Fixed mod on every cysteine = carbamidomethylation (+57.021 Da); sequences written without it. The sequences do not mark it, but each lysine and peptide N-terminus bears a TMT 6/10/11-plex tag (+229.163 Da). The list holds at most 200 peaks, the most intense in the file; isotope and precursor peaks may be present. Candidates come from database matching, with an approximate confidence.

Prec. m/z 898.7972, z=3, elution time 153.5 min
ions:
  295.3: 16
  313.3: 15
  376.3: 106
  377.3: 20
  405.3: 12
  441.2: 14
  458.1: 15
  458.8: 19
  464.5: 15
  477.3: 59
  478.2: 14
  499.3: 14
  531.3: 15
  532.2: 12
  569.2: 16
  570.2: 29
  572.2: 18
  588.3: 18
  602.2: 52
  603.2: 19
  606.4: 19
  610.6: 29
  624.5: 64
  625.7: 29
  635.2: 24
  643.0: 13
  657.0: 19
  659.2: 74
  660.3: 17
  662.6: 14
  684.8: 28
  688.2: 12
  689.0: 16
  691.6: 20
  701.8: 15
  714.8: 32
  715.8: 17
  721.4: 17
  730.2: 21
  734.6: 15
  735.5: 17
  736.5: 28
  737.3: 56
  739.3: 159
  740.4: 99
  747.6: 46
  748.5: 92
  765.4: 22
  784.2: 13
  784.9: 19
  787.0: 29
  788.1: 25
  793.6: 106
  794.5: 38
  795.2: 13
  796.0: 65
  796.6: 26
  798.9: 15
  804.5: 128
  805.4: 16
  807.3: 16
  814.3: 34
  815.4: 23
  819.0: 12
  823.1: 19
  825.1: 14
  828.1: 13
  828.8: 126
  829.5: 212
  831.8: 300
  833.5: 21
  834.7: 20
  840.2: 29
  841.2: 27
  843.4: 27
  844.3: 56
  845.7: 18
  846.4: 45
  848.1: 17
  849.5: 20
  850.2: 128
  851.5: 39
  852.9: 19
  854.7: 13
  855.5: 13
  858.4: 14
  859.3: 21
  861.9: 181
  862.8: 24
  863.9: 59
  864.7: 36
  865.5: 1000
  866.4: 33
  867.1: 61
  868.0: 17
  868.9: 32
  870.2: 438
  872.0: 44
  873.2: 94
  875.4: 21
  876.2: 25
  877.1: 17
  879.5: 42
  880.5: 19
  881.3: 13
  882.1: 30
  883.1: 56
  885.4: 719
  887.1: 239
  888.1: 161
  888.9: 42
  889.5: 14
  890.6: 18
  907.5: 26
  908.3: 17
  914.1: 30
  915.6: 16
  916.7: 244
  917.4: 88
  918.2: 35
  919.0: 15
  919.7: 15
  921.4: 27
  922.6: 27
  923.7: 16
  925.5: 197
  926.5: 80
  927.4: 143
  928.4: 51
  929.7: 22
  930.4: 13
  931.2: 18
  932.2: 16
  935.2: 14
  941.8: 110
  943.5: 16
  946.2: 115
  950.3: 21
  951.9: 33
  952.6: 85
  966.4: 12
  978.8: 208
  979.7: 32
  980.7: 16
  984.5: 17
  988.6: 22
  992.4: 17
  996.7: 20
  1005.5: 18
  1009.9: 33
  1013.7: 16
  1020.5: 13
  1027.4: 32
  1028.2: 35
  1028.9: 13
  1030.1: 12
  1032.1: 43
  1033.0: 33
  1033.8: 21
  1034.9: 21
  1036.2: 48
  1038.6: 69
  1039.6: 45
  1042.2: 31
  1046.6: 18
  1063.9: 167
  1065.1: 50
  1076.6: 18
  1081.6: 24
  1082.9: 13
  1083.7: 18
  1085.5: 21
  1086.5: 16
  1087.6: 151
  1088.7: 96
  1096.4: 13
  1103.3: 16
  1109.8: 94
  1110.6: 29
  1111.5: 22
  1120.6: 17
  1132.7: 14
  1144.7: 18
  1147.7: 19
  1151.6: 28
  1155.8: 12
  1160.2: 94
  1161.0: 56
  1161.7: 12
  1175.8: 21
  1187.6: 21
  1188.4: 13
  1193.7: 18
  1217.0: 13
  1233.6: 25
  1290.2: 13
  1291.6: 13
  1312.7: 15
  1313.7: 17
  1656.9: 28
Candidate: SVDAPDLCPQCLALWDFTK (highly likely)
Elemental formula: C115[13C]8H190N26[15N]2O35S2 | Monoisotopic mass: 2693.3599 Da | Bond coverage: 10 of 18 | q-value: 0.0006 | Protein's organism: Paratrimastix pyriformis | Observed mass: 2693.370 Da
Annotation: 376.3 y1; 477.3 y2; 624.5 y3; 739.3 y4; 925.5 y5; 1038.6 y6; 804.5 y11 2+; 814.3 b6; 927.4 b7; 1087.6 b8; 793.6 b12 2+; 1656.9 b13; 828.8 b13 2+; 885.4 b14 2+; 978.8 b15 2+; 1160.2 b18 2+; 1109.8 b17 2+ or y7; 377.3 y1 M+1; 478.2 y2 M+1; 740.4 y4 M+1; 815.4 b6 M+1; 926.5 y5 M+1; 928.4 b7 M+1; 1039.6 y6 M+1; 1088.7 b8 M+1

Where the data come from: Taxon: Paratrimastix pyriformis. Recorded for this sample: material: cells; tmt channels: differential centrifugation subcellular fractions (LOPIT). The protein sample was treated with trypsin for digestion. Mass spectrometer: Orbitrap Fusion. Fragmentation method: CID. Fragment tolerance: 0.5 m/z.